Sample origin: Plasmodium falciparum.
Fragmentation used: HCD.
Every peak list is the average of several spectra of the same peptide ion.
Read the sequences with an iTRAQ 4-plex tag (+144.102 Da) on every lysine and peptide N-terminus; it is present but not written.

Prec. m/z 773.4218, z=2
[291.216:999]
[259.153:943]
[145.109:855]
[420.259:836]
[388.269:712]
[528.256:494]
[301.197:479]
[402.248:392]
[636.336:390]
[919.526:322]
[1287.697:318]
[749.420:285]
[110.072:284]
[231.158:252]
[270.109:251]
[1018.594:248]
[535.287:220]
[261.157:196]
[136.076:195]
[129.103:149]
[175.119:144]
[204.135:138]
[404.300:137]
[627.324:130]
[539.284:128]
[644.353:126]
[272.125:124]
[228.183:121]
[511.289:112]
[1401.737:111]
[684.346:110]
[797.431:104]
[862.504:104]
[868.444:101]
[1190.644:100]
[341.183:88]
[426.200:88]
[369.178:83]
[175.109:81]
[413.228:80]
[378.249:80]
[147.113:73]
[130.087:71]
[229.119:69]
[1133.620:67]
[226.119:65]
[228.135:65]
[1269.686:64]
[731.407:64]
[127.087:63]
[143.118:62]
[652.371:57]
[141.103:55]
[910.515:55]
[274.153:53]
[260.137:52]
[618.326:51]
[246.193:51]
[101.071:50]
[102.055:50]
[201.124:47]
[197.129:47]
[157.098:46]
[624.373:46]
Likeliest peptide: NPGDVGLLTDEK
Confidence in the match: 99%
PTMs: only the fixed ones; Calculated monoisotopic mass: 1544.8290 Da
Ions assigned:
[291.216:999] y1
[259.153:943] b1
[145.109:855] whole tag
[420.259:836] y2
[388.269:712] unassigned
[528.256:494] b4
[301.197:479] unassigned
[402.248:392] y2-H2O
[636.336:390] y4
[919.526:322] y7
[1287.697:318] y11
[749.420:285] y5
[110.072:284] unassigned
[231.158:252] a1
[270.109:251] internal-PGD
[1018.594:248] y8
[535.287:220] y3
[261.157:196] unassigned
[136.076:195] unassigned
[129.103:149] internal-VG-CO
[175.119:144] unassigned
[204.135:138] unassigned
[404.300:137] unassigned
[627.324:130] b5
[539.284:128] internal-PGDVGL
[644.353:126] y11++
[272.125:124] internal-GDV
[228.183:121] unassigned
[511.289:112] unassigned
[1401.737:111] unassigned
[684.346:110] b6
[797.431:104] b7
[862.504:104] y6
[868.444:101] unassigned
[1190.644:100] y10
[341.183:88] unassigned
[426.200:88] internal-PGDVG
[369.178:83] internal-PGDV
[175.109:81] unassigned
[413.228:80] b3
[378.249:80] unassigned
[147.113:73] unassigned
[130.087:71] unassigned
[229.119:69] unassigned
[1133.620:67] y9
[226.119:65] unassigned
[228.135:65] unassigned
[1269.686:64] y11-H2O
[731.407:64] y5-H2O
[127.087:63] unassigned
[143.118:62] unassigned
[652.371:57] unassigned
[141.103:55] unassigned
[910.515:55] b8
[274.153:53] unassigned
[260.137:52] unassigned
[618.326:51] y4-H2O
[246.193:51] unassigned
[101.071:50] unassigned
[102.055:50] immonium E
[201.124:47] unassigned
[197.129:47] unassigned
[157.098:46] internal-VG
[624.373:46] unassigned